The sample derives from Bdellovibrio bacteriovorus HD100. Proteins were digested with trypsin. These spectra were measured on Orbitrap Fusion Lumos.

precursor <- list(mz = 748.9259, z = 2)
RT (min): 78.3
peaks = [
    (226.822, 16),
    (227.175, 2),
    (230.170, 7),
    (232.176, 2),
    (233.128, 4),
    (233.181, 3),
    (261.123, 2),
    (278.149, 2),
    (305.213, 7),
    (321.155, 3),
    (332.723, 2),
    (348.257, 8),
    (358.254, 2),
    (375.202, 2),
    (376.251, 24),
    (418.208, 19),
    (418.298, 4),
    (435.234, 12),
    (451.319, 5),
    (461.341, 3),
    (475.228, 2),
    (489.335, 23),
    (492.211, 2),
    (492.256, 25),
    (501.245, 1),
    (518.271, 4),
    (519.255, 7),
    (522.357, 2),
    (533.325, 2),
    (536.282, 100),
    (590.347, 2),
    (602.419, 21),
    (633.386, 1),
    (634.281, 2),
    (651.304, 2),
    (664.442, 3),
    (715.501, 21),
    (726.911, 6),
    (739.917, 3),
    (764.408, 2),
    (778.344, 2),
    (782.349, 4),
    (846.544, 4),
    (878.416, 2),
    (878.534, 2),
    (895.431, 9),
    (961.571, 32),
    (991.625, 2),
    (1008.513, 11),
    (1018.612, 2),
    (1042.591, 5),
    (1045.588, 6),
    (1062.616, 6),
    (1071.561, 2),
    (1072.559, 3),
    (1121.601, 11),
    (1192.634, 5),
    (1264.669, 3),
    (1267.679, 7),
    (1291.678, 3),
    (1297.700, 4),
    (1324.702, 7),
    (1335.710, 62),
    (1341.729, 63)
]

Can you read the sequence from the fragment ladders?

Since the precursor at m/z 748.9259 has charge 2+, its neutral mass is 1495.837 Da.

The y series goes from the C-terminus, and its starting value is water plus a proton (19.018):
y(n) 435.234: +416.216 = a gap of unknown composition
y(n) 536.282: +101.048 = T
y(n) 651.304: +115.022 = D
y(n) 782.349: +131.045 = M
y(n) 895.431: +113.082 = L/I
y(n) 1008.513: +113.082 = L/I
y(n) 1121.601: +113.088 = L/I
MH+ exceeds the last y ion by 375.24, corresponding to A with the terminal +304.21

b series, N-terminal residue first, counted from a proton (1.007):
b1 376.251: +375.244 = A with the terminal +304.21
b2 489.335: +113.084 = L/I
b3 602.419: +113.084 = L/I
b4 715.501: +113.082 = L/I
b5 846.544: +131.043 = M
b6 961.571: +115.027 = D
b7 1062.616: +101.045 = T
Beyond the last b ion, up to the whole peptide (MH+, less water): 416.22 = a gap of unknown composition

Together the steps give (tmtpro)-ALLLMDT<gap 416.216>, with each open stretch written as its mass. Each L may be isoleucine.

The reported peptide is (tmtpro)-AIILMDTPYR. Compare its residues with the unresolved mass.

Gap 416.216 -> PYR (416.217)
Its calculated mass is 1495.839 Da, and the precursor gives 1495.837.

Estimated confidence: very likely, 90%
Other contenders: (tmtpro)-AIIIMDTPYR - long shot, 5%
What each peak is (top candidate): y(3) = 435.234, y(4) = 536.282, y(5) = 651.304, y(6) = 782.349, y(7) = 895.431, y(8) = 1008.513, y(9) = 1121.601, b(1) = 376.251, b(2) = 489.335, b(3) = 602.419, b(4) = 715.501, b(5) = 846.544, b(6) = 961.571, b(7) = 1062.616, y(2)-NH3 = 321.155, y(3)-NH3 = 418.208, y(4)-H2O = 518.271, y(4)-NH3 = 519.255, y(5)-NH3 = 634.281, a(1) = 348.257, a(2) = 461.341, precursor-H2O 2+ = 739.917, internal II = 227.175, internal PY-CO = 233.128, internal PY = 261.123, tag ion = 305.213